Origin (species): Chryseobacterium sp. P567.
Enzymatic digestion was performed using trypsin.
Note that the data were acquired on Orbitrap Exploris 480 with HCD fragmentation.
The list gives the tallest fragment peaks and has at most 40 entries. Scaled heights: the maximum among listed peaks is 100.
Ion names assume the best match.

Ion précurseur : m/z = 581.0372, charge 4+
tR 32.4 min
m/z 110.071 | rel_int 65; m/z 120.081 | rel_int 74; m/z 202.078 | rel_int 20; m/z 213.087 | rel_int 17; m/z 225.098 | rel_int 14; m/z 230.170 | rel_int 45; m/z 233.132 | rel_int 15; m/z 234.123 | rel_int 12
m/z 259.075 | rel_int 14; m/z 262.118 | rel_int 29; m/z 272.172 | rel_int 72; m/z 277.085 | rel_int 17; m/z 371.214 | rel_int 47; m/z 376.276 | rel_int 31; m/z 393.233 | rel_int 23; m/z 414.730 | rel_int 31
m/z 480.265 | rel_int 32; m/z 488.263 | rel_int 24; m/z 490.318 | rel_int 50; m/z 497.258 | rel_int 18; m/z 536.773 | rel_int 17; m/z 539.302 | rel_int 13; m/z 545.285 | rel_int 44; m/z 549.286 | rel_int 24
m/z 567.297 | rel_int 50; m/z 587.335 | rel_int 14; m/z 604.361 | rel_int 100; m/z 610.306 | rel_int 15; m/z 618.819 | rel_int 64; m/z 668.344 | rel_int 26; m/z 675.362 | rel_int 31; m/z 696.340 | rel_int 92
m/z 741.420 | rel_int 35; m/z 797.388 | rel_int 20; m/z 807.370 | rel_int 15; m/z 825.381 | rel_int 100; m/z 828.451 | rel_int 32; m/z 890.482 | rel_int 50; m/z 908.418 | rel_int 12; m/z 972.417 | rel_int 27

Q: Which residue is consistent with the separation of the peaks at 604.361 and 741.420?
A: The gap amounts to 137.059; the matching residue is histidine (H) at residue mass 137.059.

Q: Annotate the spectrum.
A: y1 +K[TMT6plex] 376.276, y2 +N 490.318, y3 +N 604.361, y4 +H 741.420, y4^2 371.214, y5 +S 828.451, y5^2 414.730, y6^2 +F 488.263, y7^2 +N 545.285, y8^2 +F 618.819, y9^2 +L 675.362, b1 +[TMT6plex]-Y 393.233, b2 +S 480.265, b3 +S 567.297, b4 +E 696.340, b5 +E 825.381, b6 +M[Oxidation] 972.417, y3-17 587.335, y7-17^2 536.773, y8-17^2 610.306, b3-18 549.286, b5-18 807.370, b6-64 908.418, a3 539.302, a4 668.344, a5 797.388, SH internal 225.098, FN-28 internal 234.123, EM[Oxidation]-18 internal 259.075, FN internal 262.118, EM[Oxidation] internal 277.085, imm. H 110.071, imm. F 120.081, whole tag 230.170

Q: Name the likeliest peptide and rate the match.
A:
  [TMT6plex]-YSSEEM[Oxidation]LFNFSHNNK[TMT6plex], confident

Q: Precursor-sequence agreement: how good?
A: The calculated value is m/z 581.0373, and the resulting error is -0.1 ppm.

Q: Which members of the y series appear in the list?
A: y1, y2, y3, y4, y5, y6, y7, y8 and y9.

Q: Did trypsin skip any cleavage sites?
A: Count: 0.

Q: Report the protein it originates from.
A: Adenylosuccinate lyase (EU348_03110, A0A411DIM8, Chryseobacterium indologenes), residues 12 to 26 (other genes whose proteins hold it: 4).